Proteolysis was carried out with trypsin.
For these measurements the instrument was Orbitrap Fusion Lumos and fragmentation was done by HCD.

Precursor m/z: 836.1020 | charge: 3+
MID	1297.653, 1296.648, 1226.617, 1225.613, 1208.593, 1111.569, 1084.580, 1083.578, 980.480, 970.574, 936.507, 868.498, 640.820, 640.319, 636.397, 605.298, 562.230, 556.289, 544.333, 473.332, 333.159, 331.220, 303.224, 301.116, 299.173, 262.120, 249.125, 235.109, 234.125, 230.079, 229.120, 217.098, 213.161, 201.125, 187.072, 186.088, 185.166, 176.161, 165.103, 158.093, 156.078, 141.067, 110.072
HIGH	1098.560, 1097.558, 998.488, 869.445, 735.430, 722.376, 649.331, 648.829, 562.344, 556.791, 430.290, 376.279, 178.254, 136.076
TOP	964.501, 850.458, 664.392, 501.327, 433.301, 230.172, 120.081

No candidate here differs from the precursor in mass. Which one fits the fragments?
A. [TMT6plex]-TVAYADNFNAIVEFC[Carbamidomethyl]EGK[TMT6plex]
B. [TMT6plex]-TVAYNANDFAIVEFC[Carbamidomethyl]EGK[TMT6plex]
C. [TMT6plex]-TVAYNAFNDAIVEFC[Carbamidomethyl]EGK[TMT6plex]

The answer is A.

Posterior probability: 99%
Interpreted peaks:
120.081: imm. F
136.076: imm. Y
158.093: int. NA-CO
185.166: int. IV-CO
186.088: int. NA
187.072: int. AD
201.125: int. VE-CO
213.161: int. IV
229.120: int. VE
230.079: int. DN
230.172: whole tag
234.125: int. NF-CO
235.109: int. AY
262.120: int. NF
299.173: int. NAI
301.116: int. ADN
303.224: a1
331.220: b1
333.159: int. FNA
376.279: y1
430.290: b2
433.301: y2
473.332: a3
501.327: b3
544.333: y3-H2O
562.344: y3
636.397: a4
664.392: b4
722.376: y4
735.430: b5
850.458: b6
869.445: y5
936.507: a7
964.501: b7
980.480: y6-H2O
998.488: y6
1083.578: a8
1097.558: y7
1098.560: y7 13C
1111.569: b8
1208.593: b9-NH3
1225.613: b9
1296.648: b10
1297.653: b10 13C